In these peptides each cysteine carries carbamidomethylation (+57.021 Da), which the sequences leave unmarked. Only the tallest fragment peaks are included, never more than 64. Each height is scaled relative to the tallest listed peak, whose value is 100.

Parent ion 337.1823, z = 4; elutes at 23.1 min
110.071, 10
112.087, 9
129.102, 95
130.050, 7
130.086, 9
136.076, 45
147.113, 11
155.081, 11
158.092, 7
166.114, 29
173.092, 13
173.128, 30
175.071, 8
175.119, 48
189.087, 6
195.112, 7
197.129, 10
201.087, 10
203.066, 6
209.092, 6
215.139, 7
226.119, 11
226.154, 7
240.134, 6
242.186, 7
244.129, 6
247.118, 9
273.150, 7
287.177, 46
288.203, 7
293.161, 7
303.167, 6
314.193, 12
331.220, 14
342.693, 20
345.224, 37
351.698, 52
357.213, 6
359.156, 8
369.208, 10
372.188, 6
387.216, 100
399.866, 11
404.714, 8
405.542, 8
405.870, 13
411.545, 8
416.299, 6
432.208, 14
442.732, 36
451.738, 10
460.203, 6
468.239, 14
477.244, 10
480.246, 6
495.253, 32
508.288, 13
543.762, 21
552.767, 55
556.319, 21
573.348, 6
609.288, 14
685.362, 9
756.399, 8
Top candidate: LKDSEAELQ(deam)RR 0.99
Calculated mass: 1344.6997 Da | Bonds covered: 9 of 10 | Species: Homo sapiens
Annotation:
y1: 175.119
y2: 331.220
y2 2+: 166.114
y4: 573.348
y4 2+: 287.177
y5 2+: 351.698
y6 2+: 387.216
y7 2+: 451.738
y8 2+: 495.253
y9 2+: 552.767
y10 3+: 411.545
b2: 242.186
b3: 357.213
y1-NH3: 158.092
y2-NH3: 314.193
y4-NH3: 556.319
y5-NH3: 685.362
y5-H2O 2+: 342.693
y6-NH3: 756.399
y7-H2O 2+: 442.732
y9-H2O 2+: 543.762
internal EA-CO: 173.092
internal DS-CO: 175.071
internal EA: 201.087
internal DS: 203.066
internal KD: 244.129
internal KDSE: 460.203
immonium R-NH3: 112.087

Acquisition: Derived from Homo sapiens. Proteins were proteolysed with trypsin. Fragment ions were generated by HCD.